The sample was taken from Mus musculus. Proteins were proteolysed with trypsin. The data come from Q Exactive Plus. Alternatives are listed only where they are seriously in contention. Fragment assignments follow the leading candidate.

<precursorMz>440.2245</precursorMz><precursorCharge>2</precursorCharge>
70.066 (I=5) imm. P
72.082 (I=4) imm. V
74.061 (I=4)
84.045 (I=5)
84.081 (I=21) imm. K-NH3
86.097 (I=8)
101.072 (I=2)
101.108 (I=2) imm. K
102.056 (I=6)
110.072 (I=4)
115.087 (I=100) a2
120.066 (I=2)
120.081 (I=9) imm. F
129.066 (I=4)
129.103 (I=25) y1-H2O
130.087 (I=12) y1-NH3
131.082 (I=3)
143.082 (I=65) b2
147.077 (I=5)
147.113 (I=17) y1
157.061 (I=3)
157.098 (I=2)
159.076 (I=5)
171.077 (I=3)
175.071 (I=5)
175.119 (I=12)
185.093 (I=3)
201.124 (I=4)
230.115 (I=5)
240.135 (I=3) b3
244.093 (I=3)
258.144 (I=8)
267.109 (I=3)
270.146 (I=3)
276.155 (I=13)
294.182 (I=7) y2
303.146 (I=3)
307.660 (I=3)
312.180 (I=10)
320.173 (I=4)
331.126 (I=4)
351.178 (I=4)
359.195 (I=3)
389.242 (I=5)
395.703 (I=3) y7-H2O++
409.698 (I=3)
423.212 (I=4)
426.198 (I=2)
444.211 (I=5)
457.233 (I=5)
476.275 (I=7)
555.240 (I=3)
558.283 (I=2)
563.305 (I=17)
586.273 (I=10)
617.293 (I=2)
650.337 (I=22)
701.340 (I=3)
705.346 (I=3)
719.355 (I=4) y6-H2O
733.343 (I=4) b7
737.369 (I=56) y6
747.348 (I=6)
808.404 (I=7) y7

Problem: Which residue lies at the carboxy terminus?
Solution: K = lysine.

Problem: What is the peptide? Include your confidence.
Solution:
  AAPVSC(+57.02)FK - very likely

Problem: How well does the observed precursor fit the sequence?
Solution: A theoretical m/z of 440.2233 puts the error at +2.8 ppm.

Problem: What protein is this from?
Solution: Lethal(3)malignant brain tumor-like protein 2 (L3mbtl2, P59178), residues 192 to 199.